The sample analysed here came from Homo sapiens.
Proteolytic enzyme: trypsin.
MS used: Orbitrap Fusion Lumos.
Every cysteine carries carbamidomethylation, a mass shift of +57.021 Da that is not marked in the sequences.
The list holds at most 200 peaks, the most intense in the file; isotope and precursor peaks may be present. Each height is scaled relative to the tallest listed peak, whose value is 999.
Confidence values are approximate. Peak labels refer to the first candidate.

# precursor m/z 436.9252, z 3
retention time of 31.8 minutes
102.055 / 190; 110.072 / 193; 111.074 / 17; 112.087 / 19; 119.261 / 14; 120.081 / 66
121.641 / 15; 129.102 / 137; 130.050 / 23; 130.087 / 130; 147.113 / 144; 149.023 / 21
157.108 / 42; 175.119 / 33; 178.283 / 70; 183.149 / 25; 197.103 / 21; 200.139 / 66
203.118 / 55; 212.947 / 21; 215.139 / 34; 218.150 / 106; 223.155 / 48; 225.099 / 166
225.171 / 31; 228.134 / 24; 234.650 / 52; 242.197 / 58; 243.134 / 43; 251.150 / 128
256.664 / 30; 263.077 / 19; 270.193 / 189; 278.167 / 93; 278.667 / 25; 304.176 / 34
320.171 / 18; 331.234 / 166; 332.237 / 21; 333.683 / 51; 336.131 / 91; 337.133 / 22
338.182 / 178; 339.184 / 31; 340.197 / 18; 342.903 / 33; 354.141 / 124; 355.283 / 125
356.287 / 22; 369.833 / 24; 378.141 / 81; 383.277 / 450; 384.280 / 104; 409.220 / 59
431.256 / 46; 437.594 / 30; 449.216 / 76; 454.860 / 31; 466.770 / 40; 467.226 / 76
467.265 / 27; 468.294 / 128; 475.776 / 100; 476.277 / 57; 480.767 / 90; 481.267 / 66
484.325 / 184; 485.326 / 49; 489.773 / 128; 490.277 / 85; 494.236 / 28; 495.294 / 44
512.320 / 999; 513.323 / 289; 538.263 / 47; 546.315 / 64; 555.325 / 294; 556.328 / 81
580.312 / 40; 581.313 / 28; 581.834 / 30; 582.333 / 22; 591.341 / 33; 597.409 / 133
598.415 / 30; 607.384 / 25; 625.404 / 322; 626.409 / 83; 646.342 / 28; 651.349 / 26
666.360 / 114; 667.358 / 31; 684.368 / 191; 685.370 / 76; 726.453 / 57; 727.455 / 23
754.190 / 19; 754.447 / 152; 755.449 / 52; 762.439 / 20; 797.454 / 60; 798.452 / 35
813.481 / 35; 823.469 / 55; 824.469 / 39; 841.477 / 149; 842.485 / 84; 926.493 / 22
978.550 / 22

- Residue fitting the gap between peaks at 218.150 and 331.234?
  Peak-to-peak difference 113.084; matches leucine or isoleucine (L/I), residue mass 113.084.

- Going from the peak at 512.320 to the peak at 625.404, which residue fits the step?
  The spacing comes out at 113.084. That corresponds to leucine or isoleucine (L/I), residue mass 113.084.

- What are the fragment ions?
  147.11 y1, 218.15 y2, 331.23 y3, 468.29 y4, 234.65 y4²⁺, 555.33 y5, 278.17 y5²⁺, 684.37 y6, 797.45 y7, 926.49 y8, 270.19 b2, 383.28 b3, 512.32 b4, 256.66 b4²⁺, 625.40 b5, 754.45 b6, 841.48 b7, 489.77 b8²⁺, 546.32 b9²⁺, 581.83 b10²⁺, 129.10 y1-H2O, 130.09 y1-NH3, 200.14 y2-H2O, 666.36 y6-H2O, 333.68 y6-H2O²⁺, 495.29 b4-NH3, 823.47 b7-H2O, 480.77 b8-H2O²⁺, 242.20 a2, 355.28 a3, 484.33 a4, 597.41 a5, 726.45 a6, 813.48 a7, 431.26 p-NH3³⁺, 197.10 internal SH-CO, 215.14 internal LE-CO, 223.16 internal HL-CO, 225.10 internal SH, 243.13 internal LE, 251.15 internal HL, 320.17 internal SHL-H2O, 336.13 internal ESH-H2O, 338.18 internal SHL, 354.14 internal ESH, 409.22 internal SHLA, 467.23 internal LESH, 102.06 Imm-E, 110.07 Imm-H, 112.09 Imm-R-NH3, 111.07 Imm-H iso1, 278.67 y5²⁺ iso1, 332.24 y3 iso1, 337.13 internal ESH-H2O iso1, 339.18 internal SHL iso1, 356.29 a3 iso1, 384.28 b3 iso1, 481.27 b8-H2O²⁺ iso1, 485.33 a4 iso1, 490.28 b8²⁺ iso1, 513.32 b4 iso1, 556.33 y5 iso1, 582.33 b10²⁺ iso1, 598.42 a5 iso1, 626.41 b5 iso1, 667.36 y6-H2O iso1, 685.37 y6 iso1, 727.46 a6 iso1, 755.45 b6 iso1, 798.45 y7 iso1, 824.47 b7-H2O iso1, 842.49 b7 iso1

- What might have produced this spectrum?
  - RILELESHLAK [0.99]

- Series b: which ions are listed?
  b2, b3, b4, b5, b6, b7, b8, b9 and b10.

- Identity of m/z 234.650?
  m/z 234.650 corresponds to y4²⁺, i.e. the last 4 residues (HLAK), charge 2+.